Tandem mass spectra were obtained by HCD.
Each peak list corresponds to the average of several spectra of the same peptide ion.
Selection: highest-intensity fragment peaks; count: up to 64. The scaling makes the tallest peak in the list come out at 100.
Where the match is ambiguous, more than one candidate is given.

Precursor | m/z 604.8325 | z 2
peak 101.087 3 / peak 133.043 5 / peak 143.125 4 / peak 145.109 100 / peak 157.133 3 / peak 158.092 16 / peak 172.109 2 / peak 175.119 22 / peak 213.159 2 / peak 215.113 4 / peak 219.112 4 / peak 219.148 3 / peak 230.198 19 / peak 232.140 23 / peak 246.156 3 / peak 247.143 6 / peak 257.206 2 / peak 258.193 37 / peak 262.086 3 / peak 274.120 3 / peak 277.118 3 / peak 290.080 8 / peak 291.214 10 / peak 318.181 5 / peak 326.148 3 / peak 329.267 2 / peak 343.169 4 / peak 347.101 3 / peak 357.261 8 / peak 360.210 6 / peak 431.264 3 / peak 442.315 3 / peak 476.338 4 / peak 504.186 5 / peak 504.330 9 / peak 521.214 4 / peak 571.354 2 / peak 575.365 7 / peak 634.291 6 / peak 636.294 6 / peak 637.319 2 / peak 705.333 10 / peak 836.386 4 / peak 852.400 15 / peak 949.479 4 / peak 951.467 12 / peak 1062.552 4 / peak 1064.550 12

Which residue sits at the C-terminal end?
R, arginine.

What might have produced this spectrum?
(itraq4)-LVFAIC(cam)EGR
How sure: 99%
Next best: none close

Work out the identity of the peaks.
133.04 -> C(cam) immonium | 145.11 -> whole tag | 158.09 -> y1-NH3 | 175.12 -> y1 | 215.11 -> y2-NH3 | 219.11 -> int. FA | 219.15 -> int. VF-CO | 230.20 -> a1 | 232.14 -> y2 | 247.14 -> int. VF | 258.19 -> b1 | 262.09 -> int. C(cam)E-CO | 274.12 -> int. IC(cam) | 290.08 -> int. C(cam)E | 318.18 -> int. VFA | 329.27 -> a2 | 343.17 -> y3-H2O | 347.10 -> int. C(cam)EG | 357.26 -> b2 | 431.26 -> int. VFAI | 476.34 -> a3 | 504.19 -> y4-NH3 | 504.33 -> b3 | 521.21 -> y4 | 575.37 -> b4 | 634.29 -> y5 | 705.33 -> y6 | 852.40 -> y7 | 951.47 -> y8

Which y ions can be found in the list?
y1, y2, y4, y5, y6, y7 and y8.

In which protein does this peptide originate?
Small ribosomal subunit protein uS2c (rps2, P56797), residues 221 to 229.